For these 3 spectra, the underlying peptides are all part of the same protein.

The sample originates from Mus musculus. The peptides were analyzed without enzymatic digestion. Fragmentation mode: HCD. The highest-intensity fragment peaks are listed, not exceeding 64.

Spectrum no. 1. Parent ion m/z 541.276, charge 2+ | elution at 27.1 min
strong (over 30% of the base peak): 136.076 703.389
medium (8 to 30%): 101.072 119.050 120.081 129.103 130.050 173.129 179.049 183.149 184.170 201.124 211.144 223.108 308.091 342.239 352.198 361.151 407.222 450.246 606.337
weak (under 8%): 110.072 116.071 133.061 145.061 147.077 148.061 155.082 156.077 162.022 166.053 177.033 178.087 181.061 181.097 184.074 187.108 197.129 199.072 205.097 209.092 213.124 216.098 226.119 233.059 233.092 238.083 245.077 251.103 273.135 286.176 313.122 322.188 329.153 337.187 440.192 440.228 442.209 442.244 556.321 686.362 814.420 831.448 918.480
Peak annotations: y2 +RF (322.188); y3 +Q (450.246); y5 +GV (606.337); y6 +P (703.389); y6++ (352.198); y7 +Q (831.448); y8 +S (918.480); b2 +YS (251.103); y6-NH3 (686.362); y7-NH3 (814.420); b2-H2O (233.092); b3-H2O (361.151); a2 (223.108); int(PG) (155.082); int(SQ) (216.098); int(QP) (226.119); imm. Q (101.072); imm. F (120.081); imm. Y (136.076)
Top hit: YSQPGVQRF - very strong, 99%

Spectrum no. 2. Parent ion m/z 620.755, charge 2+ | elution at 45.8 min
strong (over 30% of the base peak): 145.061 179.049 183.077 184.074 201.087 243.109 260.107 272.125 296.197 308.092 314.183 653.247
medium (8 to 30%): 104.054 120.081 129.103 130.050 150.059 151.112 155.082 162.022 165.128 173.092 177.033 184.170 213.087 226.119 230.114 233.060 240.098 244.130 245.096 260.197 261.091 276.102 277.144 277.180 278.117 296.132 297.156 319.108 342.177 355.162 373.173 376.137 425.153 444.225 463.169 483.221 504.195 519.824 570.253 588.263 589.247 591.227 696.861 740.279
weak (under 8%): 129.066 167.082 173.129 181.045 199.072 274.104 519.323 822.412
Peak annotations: y1 +M (150.059); y2 +Q (278.117); y3 +M[+15.9949] (425.153); y5 +PM (653.247); y6 +S (740.279); b1 +[+42.0106]-S (130.050); b2 +A (201.087); b3 +A (272.125); b4 +T (373.173); b6 +QS (588.263); y2-H2O (260.107); y2-NH3 (261.091); y5-CH4SO (589.247); b2-H2O (183.077); b4-H2O (355.162); b5-H2O (483.221); b6-H2O (570.253); a2 (173.092); a3 (244.130); int(PMM[+15.9949]) (376.137); int(SPMM[+15.9949]) (463.169); int(PMM[+15.9949]Q) (504.195); imm. M (104.054)
Top hit: [+42.0106]-SAATQSPMM[+15.9949]QM - strong, 85%; or [+42.0106]-SAATQSPM[+15.9949]MQM - very weak, 15%
The fragments leave the site open.

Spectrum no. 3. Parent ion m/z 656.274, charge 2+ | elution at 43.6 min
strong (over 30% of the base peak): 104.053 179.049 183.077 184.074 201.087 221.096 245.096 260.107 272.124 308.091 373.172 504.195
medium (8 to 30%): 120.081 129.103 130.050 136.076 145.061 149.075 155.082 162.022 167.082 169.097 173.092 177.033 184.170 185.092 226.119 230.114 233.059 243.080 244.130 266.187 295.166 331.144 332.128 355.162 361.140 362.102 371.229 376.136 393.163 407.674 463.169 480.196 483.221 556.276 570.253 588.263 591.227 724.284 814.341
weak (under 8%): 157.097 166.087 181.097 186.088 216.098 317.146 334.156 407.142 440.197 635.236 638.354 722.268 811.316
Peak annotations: y2 +MA (221.096); y4 +MQ (480.196); y6 +PM[+15.9949] (724.284); y7 +S (811.316); b1 +[+42.0106]-S (130.050); b2 +A (201.087); b3 +A (272.124); b4 +T (373.172); b6 +QS (588.263); y3-H2O (331.144); y3-NH3 (332.128); y4-NH3 (463.169); b2-H2O (183.077); b4-H2O (355.162); b5-H2O (483.221); b6-H2O (570.253); b8-H2O (814.341); a2 (173.092); a3 (244.130); int(SP-CO) (157.097); int(SP-H2O) (167.082); int(SP) (185.092); int(QS) (216.098); int(TQ) (230.114); int(PM[+15.9949]) (245.096); int(MQ) (260.107); int(TQS) (317.146); int(PM[+15.9949]M) (376.136); int(M[+15.9949]MQ) (407.142); int(PM[+15.9949]MQ) (504.195); int(PM[+15.9949]MQM) (635.236); imm. M (104.053)
Top hit: [+42.0106]-SAATQSPM[+15.9949]MQMA - very strong, 98%

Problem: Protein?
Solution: BAG family molecular chaperone regulator 3 (Bag3, Q9JLV1).

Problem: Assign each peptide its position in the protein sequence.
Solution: SAATQSPMMQM (2-12), SAATQSPMMQMA (2-13), YSQPGVQRF (116-124).

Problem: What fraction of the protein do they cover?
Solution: 4% of the sequence (21 out of 577 residues).